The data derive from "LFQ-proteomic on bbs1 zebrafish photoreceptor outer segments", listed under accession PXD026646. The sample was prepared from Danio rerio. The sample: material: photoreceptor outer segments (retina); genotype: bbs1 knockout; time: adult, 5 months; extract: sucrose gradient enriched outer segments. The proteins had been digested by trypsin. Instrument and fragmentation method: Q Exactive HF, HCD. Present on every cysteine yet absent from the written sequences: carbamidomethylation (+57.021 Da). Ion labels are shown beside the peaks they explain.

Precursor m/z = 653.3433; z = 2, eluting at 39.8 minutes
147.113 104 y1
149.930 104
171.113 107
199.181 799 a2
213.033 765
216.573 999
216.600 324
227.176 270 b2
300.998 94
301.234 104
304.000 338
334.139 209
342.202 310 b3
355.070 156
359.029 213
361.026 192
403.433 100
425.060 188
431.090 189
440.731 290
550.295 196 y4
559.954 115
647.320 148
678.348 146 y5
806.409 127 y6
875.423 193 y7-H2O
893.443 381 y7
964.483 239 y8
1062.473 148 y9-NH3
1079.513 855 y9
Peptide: LLDASQQFQQK
Conf.: almost certain
Other candidates: n/a
Molecular formula: C57H92N16O19 | Calculated monoisotopic mass: 1304.6725 Da | Share of listed intensity explained: 45% | Bond coverage: 7 of 10 | Protein: Solute carrier family 12 member 2 (slc12a2, A0A0G2KTI4) | Position in protein: 932-942 | Species: Danio rerio | Precursor neutral mass: 1304.672 Da | Order taken from the database: F8-Q10